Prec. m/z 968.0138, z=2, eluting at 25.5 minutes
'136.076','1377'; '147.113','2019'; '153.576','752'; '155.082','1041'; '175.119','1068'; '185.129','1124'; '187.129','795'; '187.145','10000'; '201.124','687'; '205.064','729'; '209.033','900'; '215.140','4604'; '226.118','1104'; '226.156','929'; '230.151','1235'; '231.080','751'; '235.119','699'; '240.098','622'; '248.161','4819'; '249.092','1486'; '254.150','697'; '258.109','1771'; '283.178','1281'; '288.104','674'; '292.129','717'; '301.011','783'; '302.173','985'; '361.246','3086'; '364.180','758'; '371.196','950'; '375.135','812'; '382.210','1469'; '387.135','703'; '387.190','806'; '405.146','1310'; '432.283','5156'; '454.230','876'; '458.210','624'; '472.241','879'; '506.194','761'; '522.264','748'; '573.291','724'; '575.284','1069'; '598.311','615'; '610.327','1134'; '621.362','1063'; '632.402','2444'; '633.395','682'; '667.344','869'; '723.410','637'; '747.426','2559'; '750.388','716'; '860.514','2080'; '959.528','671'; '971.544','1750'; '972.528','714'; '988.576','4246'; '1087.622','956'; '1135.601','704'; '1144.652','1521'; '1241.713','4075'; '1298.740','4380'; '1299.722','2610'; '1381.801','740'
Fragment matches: y1 +K = 147.113; y2 +T = 248.161; y3 +L = 361.246; y4 +A = 432.283; y6 +TV = 632.402; y7 +D = 747.426; y8 +L = 860.514; y9 +Q = 988.576; y11 +GV = 1144.652; y12 +P = 1241.713; y12++ = 621.362; y13 +G = 1298.740; b2 +TI = 215.140; b3 +S = 302.173; y2-H2O = 230.151; y9-NH3 = 971.544; b4-H2O = 371.196; b5-H2O = 472.241; b6-CH4SO = 573.291; a2 = 187.145; int(GP) = 155.082; int(AL) = 185.129; int(IS) = 201.124; int(M[Oxidation]G) = 205.064; int(TM[Oxidation]-H2O) = 231.080; int(TM[Oxidation]) = 249.092; int(PGV) = 254.150; int(PGVQ) = 382.210; int(DTVA) = 387.190
Best match: TISSTM[Oxidation]GPGVQLDTVALTK
How sure: firm, 99%
Chemical formula: C82H143N21O30S | Monoisotopic mass: 1934.0030 Da | Error: +5.2 ppm | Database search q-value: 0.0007 | Organism: Nitrospira moscoviensis | Precursor neutral mass: 1934.013 Da

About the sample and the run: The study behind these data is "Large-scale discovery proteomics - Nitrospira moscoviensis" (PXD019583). The sample was sourced from Nitrospira moscoviensis. Experimental condition: strain: M-1; genome: NZ_CP011801.1; material: cells; medium: NOB mineral salts medium with nitrite; setting: membrane bioreactor, steady state; extract: membrane protein fraction (DDM solubilised). The proteins underwent trypsin digestion. Instrument | Q Exactive.